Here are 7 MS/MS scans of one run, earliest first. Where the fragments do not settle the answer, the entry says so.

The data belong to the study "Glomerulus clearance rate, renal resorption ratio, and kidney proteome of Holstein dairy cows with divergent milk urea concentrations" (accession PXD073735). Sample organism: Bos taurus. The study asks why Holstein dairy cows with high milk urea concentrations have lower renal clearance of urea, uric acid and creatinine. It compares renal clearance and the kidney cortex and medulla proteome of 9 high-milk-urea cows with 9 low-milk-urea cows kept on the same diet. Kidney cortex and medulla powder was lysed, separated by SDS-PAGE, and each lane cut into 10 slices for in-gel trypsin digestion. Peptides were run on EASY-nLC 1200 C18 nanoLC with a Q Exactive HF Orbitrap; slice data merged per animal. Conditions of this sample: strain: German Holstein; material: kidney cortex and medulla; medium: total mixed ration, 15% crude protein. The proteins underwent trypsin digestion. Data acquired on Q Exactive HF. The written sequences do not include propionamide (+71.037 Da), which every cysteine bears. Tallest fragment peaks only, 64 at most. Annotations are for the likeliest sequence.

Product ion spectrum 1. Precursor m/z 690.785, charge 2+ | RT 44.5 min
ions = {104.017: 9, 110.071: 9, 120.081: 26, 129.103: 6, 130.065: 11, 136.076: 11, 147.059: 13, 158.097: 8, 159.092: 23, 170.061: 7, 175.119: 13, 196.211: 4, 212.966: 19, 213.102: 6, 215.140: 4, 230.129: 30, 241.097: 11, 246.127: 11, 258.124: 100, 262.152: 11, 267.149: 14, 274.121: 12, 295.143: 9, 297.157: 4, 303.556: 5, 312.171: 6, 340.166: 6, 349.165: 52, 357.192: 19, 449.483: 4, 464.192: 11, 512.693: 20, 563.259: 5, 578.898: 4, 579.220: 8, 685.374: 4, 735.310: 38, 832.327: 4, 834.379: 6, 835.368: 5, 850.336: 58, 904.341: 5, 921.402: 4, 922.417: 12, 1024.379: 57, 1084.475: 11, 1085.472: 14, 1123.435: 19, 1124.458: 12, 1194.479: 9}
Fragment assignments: 175.119 = y1 +R, 349.165 = y2 +C, 464.192 = y3 +D, 579.220 = y4 +D, 735.310 = y6 +GV, 850.336 = y7 +N(deam), 1024.379 = y8 +C, 512.693 = y8 2+, 1194.479 = y10 +AV, 258.124 = b2 +WA, 357.192 = b3 +V, 832.327 = y7-H2O, 230.129 = a2, 246.127 = internal VC-CO, 274.121 = internal VC, 159.092 = imm W
Possible identities:
1. WAVCN(deam)GVDDCR	99%
Mods: deamidation on N5
Theoretical neutral mass: 1379.5598 Da

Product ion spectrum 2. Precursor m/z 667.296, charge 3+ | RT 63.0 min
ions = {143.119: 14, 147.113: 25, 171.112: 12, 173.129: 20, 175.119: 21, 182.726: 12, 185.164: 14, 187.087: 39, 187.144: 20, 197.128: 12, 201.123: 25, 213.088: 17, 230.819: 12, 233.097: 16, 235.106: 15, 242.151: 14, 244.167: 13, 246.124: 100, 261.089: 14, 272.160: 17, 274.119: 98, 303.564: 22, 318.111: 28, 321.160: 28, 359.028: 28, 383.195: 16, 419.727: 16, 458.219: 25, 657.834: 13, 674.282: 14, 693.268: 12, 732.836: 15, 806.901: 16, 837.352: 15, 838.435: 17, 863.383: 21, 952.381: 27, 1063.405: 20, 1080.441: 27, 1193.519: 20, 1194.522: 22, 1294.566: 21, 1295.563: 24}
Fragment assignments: 147.113 = y1 +K, 321.160 = y2 +C, 458.219 = y3 +H, 674.282 = y5 +SE, 837.352 = y6 +Y, 952.381 = y7 +D, 1080.441 = y8 +Q, 1193.519 = y9 +L, 1294.566 = y10 +T, 732.836 = y12 2+ +GL, 274.119 = b2 +SW, 1063.405 = y8-NH3, 246.124 = a2, 143.119 = internal GL-CO, 171.112 = internal GL, 233.097 = internal ME-CO, 242.151 = internal LQ, 261.089 = internal ME, 272.160 = internal GLT, 318.111 = internal MEG, 1194.522 = y9 iso1, 1295.563 = y10 iso1
Possible identities:
1. SWMEGLTLQDYSEHCK picked at isotope +2	99%
Mods: only the fixed ones
Theoretical neutral mass: 1996.8659 Da

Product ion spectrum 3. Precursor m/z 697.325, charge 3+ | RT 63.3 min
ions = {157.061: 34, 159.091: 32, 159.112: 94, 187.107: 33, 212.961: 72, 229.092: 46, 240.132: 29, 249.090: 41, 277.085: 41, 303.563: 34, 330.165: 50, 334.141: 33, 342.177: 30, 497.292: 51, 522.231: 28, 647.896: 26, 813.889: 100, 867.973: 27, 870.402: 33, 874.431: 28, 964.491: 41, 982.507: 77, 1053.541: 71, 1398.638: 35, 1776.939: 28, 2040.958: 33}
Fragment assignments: 497.292 = y4, 982.507 = y8, 813.889 = y13 2+, 187.107 = b2 +SV, 334.141 = b3 +M(ox), 159.112 = a2, 159.091 = imm W
Possible identities:
1. SVM(ox)EPMCLEAWLDGHRK picked at isotope +1	90%
Mods: oxidation on M3
Theoretical neutral mass: 2087.9591 Da

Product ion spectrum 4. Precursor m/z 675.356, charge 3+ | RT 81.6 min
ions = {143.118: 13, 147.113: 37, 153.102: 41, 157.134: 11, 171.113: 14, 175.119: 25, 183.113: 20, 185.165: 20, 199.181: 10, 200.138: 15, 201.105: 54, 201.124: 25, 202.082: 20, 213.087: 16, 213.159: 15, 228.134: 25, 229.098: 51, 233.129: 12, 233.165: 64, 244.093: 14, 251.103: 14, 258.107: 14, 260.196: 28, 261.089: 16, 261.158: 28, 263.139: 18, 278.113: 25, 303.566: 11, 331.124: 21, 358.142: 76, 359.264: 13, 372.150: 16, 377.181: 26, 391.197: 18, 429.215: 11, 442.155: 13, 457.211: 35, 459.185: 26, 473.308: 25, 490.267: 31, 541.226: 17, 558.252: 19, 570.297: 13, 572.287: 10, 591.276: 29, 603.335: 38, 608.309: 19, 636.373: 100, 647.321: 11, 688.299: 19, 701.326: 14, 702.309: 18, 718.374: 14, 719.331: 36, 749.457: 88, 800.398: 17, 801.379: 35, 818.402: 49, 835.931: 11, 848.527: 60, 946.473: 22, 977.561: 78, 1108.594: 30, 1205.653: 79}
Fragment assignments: 147.113 = y1 +K, 260.196 = y2 +I, 359.264 = y3 +V, 473.308 = y4 +N, 636.373 = y5 +Y, 749.457 = y6 +I, 848.527 = y7 +V, 977.561 = y8 +E, 1108.594 = y9 +M, 1205.653 = y10 +P, 603.335 = y10 2+, 261.158 = b2 +FI, 591.276 = b5 +SNE, 719.331 = b6 +Q, 818.402 = b7 +V, 701.326 = b6-H2O, 702.309 = b6-NH3, 800.398 = b7-H2O, 801.379 = b7-NH3, 233.165 = a2, 183.113 = internal IS-H2O, 185.165 = internal VI-CO, 200.138 = internal QV-CO, 201.105 = internal PM-CO, 201.124 = internal IS, 202.082 = internal SN, 213.159 = internal VI, 228.134 = internal QV, 229.098 = internal PM, 244.093 = internal NE, 258.107 = internal EQ, 261.089 = internal ME, 278.113 = internal YN, 331.124 = internal SNE, 358.142 = internal PME, 372.150 = internal NEQ, 377.181 = internal YNV, 391.197 = internal IYN, 457.211 = internal VPME, 459.185 = internal SNEQ, 490.267 = internal VIYN, 570.297 = internal PMEVI
Possible identities:
1. FISNEQVPMEVIYNVIK picked at isotope +1	99%
Mods: none
Theoretical neutral mass: 2022.0496 Da

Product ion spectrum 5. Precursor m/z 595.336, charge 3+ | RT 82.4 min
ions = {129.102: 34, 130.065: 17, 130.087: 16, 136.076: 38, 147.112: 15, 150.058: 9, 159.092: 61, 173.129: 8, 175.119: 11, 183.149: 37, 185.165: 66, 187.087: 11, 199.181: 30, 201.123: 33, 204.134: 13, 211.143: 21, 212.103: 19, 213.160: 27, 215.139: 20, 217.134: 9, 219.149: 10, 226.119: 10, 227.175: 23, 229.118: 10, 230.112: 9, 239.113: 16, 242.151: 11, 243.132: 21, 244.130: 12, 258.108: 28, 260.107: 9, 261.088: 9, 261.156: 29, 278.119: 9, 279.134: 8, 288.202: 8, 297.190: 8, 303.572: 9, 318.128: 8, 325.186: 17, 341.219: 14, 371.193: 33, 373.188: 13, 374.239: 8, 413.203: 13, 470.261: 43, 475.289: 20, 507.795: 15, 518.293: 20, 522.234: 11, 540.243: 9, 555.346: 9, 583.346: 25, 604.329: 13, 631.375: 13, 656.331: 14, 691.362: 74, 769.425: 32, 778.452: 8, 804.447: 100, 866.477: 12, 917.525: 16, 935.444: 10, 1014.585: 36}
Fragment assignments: 147.112 = y1 +K, 261.156 = y2 +N, 374.239 = y3 +L, 475.289 = y4 +T, 604.329 = y5 +E, 691.362 = y6 +S, 804.447 = y7 +L, 917.525 = y8 +I, 1014.585 = y9 +P, 507.795 = y9 2+, 213.160 = b2 +VI, 341.219 = b3 +Q, 470.261 = b4 +E, 583.346 = b5 +I, 769.425 = b6 +W, 866.477 = b7 +P, 129.102 = y1-H2O, 130.087 = y1-NH3, 244.130 = y2-NH3, 185.165 = a2, 555.346 = a5, 173.129 = internal LS-CO, 183.149 = internal PI-CO, 199.181 = internal IL-CO, 201.123 = internal LS, 211.143 = internal PI, 215.139 = internal TL, 227.175 = internal IL, 230.112 = internal QE-CO, 242.151 = internal IQ, 243.132 = internal EI, 258.108 = internal QE, 318.128 = internal SET, 371.193 = internal IQE, 159.092 = imm W
Possible identities:
1. VIQEIWPILSETLNK picked at isotope +1	99%
Mods: none
Theoretical neutral mass: 1781.9927 Da

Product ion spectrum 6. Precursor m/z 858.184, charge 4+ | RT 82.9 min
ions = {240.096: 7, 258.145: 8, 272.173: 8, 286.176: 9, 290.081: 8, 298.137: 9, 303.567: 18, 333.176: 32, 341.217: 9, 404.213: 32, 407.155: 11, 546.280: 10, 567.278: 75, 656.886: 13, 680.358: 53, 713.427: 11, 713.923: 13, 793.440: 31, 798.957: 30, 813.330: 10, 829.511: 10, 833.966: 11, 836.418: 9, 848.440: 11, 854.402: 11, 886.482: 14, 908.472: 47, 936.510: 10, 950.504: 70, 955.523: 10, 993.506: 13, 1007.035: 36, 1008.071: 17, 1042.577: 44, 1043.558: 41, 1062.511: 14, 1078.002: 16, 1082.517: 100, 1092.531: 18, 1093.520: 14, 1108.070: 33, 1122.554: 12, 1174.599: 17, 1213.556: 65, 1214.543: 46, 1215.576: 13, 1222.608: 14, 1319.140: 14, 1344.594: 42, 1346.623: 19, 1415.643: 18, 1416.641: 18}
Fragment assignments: 333.176 = y3 +GEK, 404.213 = y4 +A, 567.278 = y5 +Y, 680.358 = y6 +I, 793.440 = y7 +I, 908.472 = y8 +D, 1082.517 = y9 +C, 1213.556 = y10 +M, 1344.594 = y11 +M, 1415.643 = y12 +A, 1346.623 = y25 2+, 341.217 = b10 3+, 656.886 = b13 2+ +GYA, 713.427 = b14 2+ +L, 798.957 = b17 2+ +GGG, 950.504 = b19 2+ +CE, 1007.035 = b20 2+ +L, 1042.577 = b21 2+ +A, 1108.070 = b22 2+ +M, 258.145 = y2-H2O, 290.081 = internal CD, 407.155 = internal N(deam)GYA, 713.923 = b14 2+ iso1, 1416.641 = y12 iso1
Possible identities:
1. VKKPVIAAVN(deam)GYALGGGCELAMMCDIIYAGEK picked at isotope +2	90%
Mods: deamidation on N10
Theoretical neutral mass: 3426.7060 Da

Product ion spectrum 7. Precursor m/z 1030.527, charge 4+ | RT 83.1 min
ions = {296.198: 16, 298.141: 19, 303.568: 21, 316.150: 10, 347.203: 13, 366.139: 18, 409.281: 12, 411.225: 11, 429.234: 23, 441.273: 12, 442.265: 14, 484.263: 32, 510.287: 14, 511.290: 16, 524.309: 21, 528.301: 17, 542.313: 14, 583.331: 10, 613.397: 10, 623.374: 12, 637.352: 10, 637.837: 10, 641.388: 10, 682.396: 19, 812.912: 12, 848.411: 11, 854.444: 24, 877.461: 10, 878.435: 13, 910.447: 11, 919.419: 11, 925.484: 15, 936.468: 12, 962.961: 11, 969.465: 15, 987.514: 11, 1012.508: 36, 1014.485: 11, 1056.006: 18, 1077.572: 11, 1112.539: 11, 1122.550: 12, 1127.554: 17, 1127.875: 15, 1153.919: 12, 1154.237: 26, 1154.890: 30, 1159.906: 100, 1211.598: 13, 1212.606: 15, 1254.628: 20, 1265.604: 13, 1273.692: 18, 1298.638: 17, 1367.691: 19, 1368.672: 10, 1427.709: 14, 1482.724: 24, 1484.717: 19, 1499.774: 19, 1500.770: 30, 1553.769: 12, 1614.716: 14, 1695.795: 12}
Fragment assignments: 347.203 = y3 +ATR, 484.263 = y4 +H, 583.331 = y5 +V, 682.396 = y6 +V, 854.444 = y8 +GD, 925.484 = y9 +A, 1012.508 = y10 +S, 1254.628 = y12 +NQ, 1367.691 = y13 +L, 1482.724 = y14 +D, 1553.769 = y15 +A, 812.912 = y16 2+ +A, 848.411 = y17 2+ +A, 969.465 = y19 2+ +NQ, 1127.554 = y32 3+, 1159.906 = y33 3+ +P, 441.273 = b4, 528.301 = b5 +S, 641.388 = b6 +L, 1122.550 = y11-H2O, 510.287 = b5-H2O, 623.374 = b6-H2O, 298.141 = internal DSL-H2O, 316.150 = internal DSL, 511.290 = internal PPSTK
Possible identities:
1. LLVDSLPPSTKPFQEAQSELNQAAADLNQSAGDVVHATR picked at isotope +1	80%
2. anything else	20%